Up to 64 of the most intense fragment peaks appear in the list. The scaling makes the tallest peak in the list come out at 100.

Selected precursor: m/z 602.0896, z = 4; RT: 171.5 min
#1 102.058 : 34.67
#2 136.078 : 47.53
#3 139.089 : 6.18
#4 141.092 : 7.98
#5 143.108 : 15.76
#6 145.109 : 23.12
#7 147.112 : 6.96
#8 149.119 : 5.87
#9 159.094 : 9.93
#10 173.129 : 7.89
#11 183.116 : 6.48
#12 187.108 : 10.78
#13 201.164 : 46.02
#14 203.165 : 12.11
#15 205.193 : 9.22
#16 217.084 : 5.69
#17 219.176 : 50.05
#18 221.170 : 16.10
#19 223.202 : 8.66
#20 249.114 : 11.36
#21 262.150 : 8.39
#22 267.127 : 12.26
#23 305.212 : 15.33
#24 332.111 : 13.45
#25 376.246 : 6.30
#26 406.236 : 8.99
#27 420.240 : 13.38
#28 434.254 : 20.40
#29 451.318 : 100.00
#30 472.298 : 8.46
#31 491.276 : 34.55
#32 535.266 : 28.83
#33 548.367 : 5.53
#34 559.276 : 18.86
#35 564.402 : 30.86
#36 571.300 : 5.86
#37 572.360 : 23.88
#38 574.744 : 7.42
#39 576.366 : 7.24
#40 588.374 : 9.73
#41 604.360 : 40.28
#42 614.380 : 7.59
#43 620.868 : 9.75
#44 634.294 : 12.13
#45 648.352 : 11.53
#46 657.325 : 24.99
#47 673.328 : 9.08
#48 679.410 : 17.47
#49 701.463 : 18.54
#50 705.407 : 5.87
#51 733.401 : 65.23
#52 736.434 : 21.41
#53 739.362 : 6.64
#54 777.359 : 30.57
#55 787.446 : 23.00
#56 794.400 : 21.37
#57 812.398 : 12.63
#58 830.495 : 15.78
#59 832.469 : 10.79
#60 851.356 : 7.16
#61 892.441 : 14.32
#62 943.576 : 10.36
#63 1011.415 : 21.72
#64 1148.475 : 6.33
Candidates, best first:
1) [iTRAQ8plex]-EGLEVTDDVSIIEHLK[iTRAQ8plex] (confidence 99%)
Modified residues: an iTRAQ 8-plex tag on the N-terminus and an iTRAQ 8-plex tag on K16
Mass error: -0.7 ppm
Matched intensity: 40%
Residues whose order the peaks leave open: T6-D7, D8-V9, S10-I11
Annotated peaks: 305.21 (intact tag) | 332.11 (int TDD) | 434.25 (b1) | 451.32 (y1) | 472.30 (y5 2+) | 491.28 (b2) | 564.40 (y2) | 572.36 (y7 2+) | 576.37 (a3) | 604.36 (b3) | 679.41 (y9 2+) | 701.46 (y3) | 705.41 (a4) | 733.40 (b4) | 787.45 (y11 2+) | 830.50 (y4) | 832.47 (b5) | 943.58 (y5)

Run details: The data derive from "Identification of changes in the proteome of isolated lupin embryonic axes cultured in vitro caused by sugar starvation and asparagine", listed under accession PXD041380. The study's record names Lupinus albus and Lupinus mutabilis. The sample: material: embryonic axes; time: 96 h in vitro culture; medium: Heller medium. Proteolysis was carried out with trypsin. Analysis was carried out on Q Exactive.